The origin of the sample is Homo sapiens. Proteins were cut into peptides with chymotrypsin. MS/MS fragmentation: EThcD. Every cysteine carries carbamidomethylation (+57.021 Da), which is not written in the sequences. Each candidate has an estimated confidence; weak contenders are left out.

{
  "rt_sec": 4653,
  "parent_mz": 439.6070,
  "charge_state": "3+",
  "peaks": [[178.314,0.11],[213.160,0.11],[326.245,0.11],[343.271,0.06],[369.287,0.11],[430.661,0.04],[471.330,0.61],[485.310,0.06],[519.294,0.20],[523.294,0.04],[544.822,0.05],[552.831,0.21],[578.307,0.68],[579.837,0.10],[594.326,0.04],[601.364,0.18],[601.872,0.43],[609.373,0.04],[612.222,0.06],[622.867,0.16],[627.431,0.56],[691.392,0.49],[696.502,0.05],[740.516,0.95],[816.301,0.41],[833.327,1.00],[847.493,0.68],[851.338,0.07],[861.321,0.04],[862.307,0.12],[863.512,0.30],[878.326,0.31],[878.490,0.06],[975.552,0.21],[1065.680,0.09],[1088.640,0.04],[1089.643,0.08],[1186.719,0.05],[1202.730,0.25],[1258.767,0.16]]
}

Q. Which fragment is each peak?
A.
  594.326 y5
  863.512 y7 +RL
  552.831 y9^2 +LQ
  609.373 y10^2 +L
  578.307 z5
  691.392 z6 +L
  847.493 z7 +R
  975.552 z8 +Q
  1088.640 z9 +L
  544.822 z9^2
  601.364 z10^2 +L
  213.160 b2 +VL
  326.245 b3 +L
  343.271 c3 +VLL
  471.330 c4 +Q
  627.431 c5 +R
  740.516 c6 +L
  1065.680 c9 +EPV
  1202.730 c10 +H
  601.872 c10^2
  1089.643 z9+H

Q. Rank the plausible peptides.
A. VLLQRLEPVHL
Confidence: almost certain

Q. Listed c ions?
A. c3, c4, c5, c6, c9 and c10.

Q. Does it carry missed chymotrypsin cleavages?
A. missed=3; after L2, L3 and L6.